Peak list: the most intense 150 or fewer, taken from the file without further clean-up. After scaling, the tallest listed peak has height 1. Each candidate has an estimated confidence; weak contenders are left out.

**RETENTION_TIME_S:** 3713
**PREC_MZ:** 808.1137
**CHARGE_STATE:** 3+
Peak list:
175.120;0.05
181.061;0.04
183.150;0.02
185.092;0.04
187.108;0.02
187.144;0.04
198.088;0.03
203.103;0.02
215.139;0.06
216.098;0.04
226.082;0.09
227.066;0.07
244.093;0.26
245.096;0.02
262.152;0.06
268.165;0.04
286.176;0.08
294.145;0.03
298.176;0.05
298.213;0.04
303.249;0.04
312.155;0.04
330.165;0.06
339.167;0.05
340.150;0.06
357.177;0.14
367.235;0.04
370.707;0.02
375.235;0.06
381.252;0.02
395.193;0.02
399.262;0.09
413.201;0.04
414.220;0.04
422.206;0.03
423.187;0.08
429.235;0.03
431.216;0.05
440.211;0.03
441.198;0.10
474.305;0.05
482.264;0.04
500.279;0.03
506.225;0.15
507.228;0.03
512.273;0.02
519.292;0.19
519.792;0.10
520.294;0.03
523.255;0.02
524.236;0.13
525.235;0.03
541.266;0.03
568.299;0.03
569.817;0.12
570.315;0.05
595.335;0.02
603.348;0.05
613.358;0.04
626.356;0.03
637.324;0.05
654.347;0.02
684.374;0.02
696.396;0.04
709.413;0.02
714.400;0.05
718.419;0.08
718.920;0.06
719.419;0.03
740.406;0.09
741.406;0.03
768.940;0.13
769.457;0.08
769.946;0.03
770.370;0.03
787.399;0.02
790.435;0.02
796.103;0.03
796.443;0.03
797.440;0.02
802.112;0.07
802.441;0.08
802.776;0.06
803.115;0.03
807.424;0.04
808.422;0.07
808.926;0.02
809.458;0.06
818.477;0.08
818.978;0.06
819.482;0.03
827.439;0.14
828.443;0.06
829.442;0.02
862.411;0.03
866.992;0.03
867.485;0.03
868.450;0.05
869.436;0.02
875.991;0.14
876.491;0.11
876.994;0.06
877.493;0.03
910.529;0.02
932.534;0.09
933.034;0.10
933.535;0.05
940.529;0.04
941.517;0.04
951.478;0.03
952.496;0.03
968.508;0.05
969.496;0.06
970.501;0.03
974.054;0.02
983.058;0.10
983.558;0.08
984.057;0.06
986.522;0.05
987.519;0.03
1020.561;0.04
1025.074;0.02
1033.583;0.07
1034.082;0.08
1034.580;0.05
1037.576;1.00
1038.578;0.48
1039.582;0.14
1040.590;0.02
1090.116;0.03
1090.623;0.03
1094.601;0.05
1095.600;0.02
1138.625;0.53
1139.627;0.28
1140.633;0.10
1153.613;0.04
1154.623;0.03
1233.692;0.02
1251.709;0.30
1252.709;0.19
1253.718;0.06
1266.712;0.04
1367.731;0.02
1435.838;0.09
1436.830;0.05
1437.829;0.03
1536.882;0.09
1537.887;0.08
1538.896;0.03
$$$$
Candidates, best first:
  QDLTTLDVTK[Propionyl]LTPLSHEVISR	very likely, 90%
PTMs: propionylation on K10 | Molecular formula: C106H180N28O36 | Calculated mass: 2421.3115 Da | Precursor error: +3.2 ppm | Cleavages seen: 19 of 20 | Precursor neutral mass: 2421.319 Da | Stretches of unproven order: Q1-D2
What each peak is: y9 1037.576; y10 1138.625; y9 iso1 1038.578; y11 1251.709; y10 iso1 1139.627; b2 244.093; y9 2+ 519.292; y11 iso1 1252.709; b3 357.177; y7 827.439; y9 iso2 1039.582; y15 2+ 875.991; y13 2+ 768.940; y10 2+ 569.817; y15 2+ iso1 876.491; b4-NH3 441.198; y16 2+ iso1 933.034; y17 2+ 983.058; y9 2+ iso1 519.792; y10 iso2 1140.633; b2-H2O 226.082; y12 1435.838; y16 2+ 932.534; y6 740.406; TK[Propionyl]L internal 399.262; y13 1536.882; y18 2+ iso1 1034.082; y17 2+ iso1 983.558; y14 2+ 818.477; y12 2+ 718.419; precursor-H2O 3+ iso1 802.441; TK[Propionyl] internal 286.176; y13 iso1 1537.887; y18 2+ 1033.583; b2-NH3 227.066; precursor-H2O 3+ 802.112; y11 iso2 1253.718; precursor-H2O 3+ iso2 802.776; LT internal 215.139; y14 2+ iso1 818.978; DLT internal 330.165; b9-H2O 969.496; y17 2+ iso2 984.057; b3-NH3 340.150; y12 2+ iso1 718.920; y7 iso1 828.443; y15 2+ iso2 876.994; y2 262.152; y3 375.235; y5 603.348; y18 2+ iso2 1034.580; y1 175.120; y4 474.305; y12 iso1 1436.830; y16 2+ iso2 933.535; b3-H2O 339.167; y10 2+ iso1 570.315; b8-H2O 868.450; PLS internal 298.176; DLTT internal 431.216; a2 216.098; TT-H2O internal 185.092; y8 940.529; LT-CO internal 187.144; y7 2+ 414.220; DLT-H2O internal 312.155; K[Propionyl]L internal 298.213; b10-H2O 1153.613; TK[Propionyl]-H2O internal 268.165; y15-H2O 2+ 866.992; b10-H2O iso1 1154.623; y6 iso1 741.406; b4-H2O 440.211; y13 iso2 1538.896; y19 2+ 1090.116; y12 iso2 1437.829; y15 2+ iso3 877.493; b9-H2O iso1 970.501; y11 2+ 626.356; b5-H2O 541.266; y9 2+ iso2 520.294; precursor-H2O 3+ iso3 803.115; TLDV internal 429.235; y19 2+ iso1 1090.623; y12 2+ iso2 719.419; y14 2+ iso2 819.482; y11-H2O 1233.692; y17-H2O 2+ 974.054; b12-H2O 2+ 684.374; TK[Propionyl]L-H2O internal 381.252; y9 iso3 1040.590; b6-H2O 654.347; b2 iso1 245.096; y12-H2O 2+ 709.413; TT internal 203.103; y18-NH3 2+ 1025.074; y6 2+ 370.707; y7 iso2 829.442

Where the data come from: The biological source of the sample is Homo sapiens. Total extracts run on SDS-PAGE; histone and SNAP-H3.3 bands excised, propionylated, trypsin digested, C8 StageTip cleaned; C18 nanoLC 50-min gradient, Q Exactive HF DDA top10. The sample: strain: U2OS; material: cells (histone gel bands from total extract). Protease: trypsin. Recorded with HCD fragmentation (instrument: Q Exactive HF).